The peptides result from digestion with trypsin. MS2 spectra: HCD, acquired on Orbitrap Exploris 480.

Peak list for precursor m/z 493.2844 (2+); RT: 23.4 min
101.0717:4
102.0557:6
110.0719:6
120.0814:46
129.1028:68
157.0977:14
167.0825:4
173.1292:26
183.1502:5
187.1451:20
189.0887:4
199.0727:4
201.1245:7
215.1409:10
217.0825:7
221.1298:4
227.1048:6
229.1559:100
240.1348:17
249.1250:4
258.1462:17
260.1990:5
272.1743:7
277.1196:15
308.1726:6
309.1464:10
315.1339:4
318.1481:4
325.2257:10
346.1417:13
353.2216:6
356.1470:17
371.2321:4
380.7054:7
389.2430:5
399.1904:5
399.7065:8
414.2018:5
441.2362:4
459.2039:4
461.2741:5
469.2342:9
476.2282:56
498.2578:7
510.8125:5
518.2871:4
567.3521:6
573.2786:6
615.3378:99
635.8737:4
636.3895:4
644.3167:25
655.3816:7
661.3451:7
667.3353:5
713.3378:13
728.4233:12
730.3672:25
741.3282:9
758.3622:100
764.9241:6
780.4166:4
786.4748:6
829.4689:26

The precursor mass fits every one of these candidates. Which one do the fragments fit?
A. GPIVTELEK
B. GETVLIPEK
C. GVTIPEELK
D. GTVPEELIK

GVTIPEELK, choice C.

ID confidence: 99%
Identified fragments: 102.0557 imm. E; 129.1028 a2; 157.0977 b2; 240.1348 b3-H2O; 258.1462 b3; 260.1990 y2; 308.1726 y5²⁺; 353.2216 b4-H2O; 356.1470 internal-PEE; 371.2321 b4; 389.2430 y3; 441.2362 internal-TIPE; 469.2342 internal-IPEE; 518.2871 y4; 615.3378 y5; 728.4233 y6; 829.4689 y7